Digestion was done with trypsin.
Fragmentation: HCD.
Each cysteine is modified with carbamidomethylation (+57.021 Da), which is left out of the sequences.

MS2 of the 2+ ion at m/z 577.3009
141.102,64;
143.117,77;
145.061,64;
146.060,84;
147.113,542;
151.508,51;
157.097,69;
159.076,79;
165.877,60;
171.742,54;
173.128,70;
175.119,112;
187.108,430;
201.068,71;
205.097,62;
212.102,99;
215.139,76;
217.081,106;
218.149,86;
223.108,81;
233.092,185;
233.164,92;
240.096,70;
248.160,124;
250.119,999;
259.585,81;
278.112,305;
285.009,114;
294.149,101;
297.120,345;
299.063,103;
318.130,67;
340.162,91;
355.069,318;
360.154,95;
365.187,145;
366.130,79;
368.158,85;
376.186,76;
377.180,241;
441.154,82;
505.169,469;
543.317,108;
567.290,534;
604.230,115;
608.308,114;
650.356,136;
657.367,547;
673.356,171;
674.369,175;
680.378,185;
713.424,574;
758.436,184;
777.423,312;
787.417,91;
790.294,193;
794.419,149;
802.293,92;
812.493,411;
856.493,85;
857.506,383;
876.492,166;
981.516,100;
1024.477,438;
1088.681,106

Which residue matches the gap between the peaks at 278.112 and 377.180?
With a residue mass of 99.068, valine (V) matches the gap of 99.068.

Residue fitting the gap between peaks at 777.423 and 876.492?
The gap is 99.069, which matches valine (V), residue mass 99.068.

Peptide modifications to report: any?
Affirmative: oxidation on M9.

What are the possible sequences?
NYVGLIEAM(+15.99)K (near certain, 98%)

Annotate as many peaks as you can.
147.113 (y1), 250.119 (a2), 278.112 (b2), 294.149 (y2), 360.154 (b3-NH3), 365.187 (y3), 377.180 (b3), 543.317 (y5-CH4SO), 713.424 (y7-CH4SO), 777.423 (y7), 812.493 (y8-CH4SO), 876.492 (y8)

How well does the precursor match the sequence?
Error in ppm: +2.0 (calculated m/z 577.2997).